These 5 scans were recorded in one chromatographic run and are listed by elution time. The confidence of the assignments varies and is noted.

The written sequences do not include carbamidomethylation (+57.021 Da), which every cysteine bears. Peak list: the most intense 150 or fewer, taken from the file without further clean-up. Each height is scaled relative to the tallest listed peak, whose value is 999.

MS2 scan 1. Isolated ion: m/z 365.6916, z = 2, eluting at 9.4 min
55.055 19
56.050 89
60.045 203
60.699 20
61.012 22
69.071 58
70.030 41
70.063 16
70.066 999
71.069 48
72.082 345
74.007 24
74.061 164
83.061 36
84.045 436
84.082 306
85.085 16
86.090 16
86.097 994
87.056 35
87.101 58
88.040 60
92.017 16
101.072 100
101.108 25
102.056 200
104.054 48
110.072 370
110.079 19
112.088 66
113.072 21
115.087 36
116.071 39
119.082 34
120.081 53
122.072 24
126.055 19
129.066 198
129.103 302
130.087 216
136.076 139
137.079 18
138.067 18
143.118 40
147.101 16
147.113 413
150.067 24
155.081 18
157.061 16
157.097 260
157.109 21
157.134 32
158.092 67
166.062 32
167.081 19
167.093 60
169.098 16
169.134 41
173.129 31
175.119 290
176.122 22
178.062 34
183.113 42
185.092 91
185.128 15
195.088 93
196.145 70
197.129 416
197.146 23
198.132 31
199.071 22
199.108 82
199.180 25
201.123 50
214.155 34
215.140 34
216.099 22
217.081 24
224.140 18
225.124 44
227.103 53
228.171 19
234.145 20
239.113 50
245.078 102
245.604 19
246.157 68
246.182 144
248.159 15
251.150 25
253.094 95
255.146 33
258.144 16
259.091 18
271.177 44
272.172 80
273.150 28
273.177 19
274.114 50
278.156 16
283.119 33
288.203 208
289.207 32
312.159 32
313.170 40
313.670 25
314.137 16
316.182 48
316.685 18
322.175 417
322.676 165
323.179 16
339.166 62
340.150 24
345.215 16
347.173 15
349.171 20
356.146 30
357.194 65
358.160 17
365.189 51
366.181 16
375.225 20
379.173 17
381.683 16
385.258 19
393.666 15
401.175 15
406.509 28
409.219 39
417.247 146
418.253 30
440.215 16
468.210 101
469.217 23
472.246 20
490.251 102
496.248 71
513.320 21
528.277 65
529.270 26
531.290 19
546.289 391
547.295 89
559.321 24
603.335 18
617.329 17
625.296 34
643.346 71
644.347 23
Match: unknown

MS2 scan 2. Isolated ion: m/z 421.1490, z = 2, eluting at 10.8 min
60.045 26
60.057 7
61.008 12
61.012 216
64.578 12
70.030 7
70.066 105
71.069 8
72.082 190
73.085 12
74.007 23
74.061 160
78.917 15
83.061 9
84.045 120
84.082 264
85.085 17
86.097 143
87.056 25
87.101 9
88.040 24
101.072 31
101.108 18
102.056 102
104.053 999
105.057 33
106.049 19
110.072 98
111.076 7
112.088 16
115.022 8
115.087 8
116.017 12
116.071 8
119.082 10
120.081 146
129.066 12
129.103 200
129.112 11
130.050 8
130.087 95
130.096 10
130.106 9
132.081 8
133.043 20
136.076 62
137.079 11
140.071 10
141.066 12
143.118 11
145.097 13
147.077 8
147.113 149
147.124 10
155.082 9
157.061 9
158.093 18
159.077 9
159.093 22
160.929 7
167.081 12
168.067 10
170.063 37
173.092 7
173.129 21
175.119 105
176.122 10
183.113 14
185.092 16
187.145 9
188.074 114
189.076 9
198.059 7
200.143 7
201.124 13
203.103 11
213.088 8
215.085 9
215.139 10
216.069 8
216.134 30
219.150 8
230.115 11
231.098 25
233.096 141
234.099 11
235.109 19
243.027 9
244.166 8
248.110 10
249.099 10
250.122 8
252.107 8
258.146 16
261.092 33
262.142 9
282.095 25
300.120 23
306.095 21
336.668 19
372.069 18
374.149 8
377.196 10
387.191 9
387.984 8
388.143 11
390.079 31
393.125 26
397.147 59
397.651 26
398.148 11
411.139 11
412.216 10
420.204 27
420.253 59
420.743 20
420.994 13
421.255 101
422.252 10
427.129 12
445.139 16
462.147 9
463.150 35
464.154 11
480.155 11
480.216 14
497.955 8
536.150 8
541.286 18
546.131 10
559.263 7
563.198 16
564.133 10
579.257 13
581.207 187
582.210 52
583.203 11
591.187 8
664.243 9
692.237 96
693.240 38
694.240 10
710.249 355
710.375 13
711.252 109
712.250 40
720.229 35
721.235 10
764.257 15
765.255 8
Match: not identified

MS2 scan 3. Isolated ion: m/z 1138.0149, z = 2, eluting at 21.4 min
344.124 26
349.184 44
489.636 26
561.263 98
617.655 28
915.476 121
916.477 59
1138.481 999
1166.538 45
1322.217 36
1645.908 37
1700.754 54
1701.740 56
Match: SAESTVSSTSTASSSASSVPDSSR
ID confidence: low
Close rivals: none
Matched peaks:
349.18	y3
561.26	y5
1166.54	y12
1700.75	y18

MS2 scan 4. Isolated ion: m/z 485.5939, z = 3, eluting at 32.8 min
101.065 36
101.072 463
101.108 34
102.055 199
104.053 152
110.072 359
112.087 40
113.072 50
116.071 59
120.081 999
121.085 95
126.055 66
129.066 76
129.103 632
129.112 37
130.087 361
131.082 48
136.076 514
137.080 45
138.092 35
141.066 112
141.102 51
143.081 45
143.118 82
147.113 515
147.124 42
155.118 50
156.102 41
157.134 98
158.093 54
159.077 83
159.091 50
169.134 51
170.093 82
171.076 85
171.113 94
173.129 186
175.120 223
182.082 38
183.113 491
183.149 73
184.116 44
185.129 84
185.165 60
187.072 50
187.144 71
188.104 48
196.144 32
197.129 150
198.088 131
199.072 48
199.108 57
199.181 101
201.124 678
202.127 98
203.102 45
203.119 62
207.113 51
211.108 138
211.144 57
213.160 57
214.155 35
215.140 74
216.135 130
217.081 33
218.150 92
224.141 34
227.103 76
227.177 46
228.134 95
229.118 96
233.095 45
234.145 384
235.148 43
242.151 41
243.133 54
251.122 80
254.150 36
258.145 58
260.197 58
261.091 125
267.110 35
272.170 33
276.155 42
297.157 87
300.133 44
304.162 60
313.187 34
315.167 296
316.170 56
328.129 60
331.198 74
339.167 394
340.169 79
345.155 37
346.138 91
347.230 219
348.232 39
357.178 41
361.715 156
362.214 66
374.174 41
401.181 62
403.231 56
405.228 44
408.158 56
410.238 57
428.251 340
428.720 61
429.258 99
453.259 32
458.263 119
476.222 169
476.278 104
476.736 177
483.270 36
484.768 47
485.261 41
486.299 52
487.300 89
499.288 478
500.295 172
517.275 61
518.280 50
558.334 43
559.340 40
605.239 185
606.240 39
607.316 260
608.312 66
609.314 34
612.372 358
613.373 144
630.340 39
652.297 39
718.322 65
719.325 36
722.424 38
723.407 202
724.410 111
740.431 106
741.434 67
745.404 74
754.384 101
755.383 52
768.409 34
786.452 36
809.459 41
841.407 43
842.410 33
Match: no confident match

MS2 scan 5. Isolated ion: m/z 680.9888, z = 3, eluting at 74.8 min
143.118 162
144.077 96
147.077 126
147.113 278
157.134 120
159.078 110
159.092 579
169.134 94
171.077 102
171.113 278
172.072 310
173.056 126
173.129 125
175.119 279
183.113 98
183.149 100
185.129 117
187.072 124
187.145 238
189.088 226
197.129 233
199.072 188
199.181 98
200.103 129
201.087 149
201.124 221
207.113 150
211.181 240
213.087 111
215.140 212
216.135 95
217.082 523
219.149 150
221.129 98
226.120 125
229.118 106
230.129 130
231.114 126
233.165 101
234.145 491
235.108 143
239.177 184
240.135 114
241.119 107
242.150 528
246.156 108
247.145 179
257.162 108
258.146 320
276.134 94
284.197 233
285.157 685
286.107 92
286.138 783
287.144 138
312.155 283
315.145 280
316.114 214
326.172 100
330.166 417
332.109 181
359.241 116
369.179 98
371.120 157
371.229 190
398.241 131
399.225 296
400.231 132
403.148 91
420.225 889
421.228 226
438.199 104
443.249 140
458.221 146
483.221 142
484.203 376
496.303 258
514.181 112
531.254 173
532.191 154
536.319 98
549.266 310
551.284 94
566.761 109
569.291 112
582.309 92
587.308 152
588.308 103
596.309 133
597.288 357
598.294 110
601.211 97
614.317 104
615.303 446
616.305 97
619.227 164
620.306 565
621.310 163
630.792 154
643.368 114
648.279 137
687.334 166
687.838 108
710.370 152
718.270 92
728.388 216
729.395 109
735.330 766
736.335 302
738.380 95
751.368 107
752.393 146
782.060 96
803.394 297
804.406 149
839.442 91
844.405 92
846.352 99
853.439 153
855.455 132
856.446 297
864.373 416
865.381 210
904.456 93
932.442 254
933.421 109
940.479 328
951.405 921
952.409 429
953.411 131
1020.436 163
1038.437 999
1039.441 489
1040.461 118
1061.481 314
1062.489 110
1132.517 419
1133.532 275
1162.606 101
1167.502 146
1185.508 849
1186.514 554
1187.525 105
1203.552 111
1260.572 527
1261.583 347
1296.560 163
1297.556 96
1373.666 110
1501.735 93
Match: none found

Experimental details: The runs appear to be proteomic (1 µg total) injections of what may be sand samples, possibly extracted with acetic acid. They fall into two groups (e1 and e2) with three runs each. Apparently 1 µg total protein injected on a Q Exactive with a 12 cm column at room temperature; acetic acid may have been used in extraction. Digestion enzyme: trypsin. Acquired with HCD fragmentation.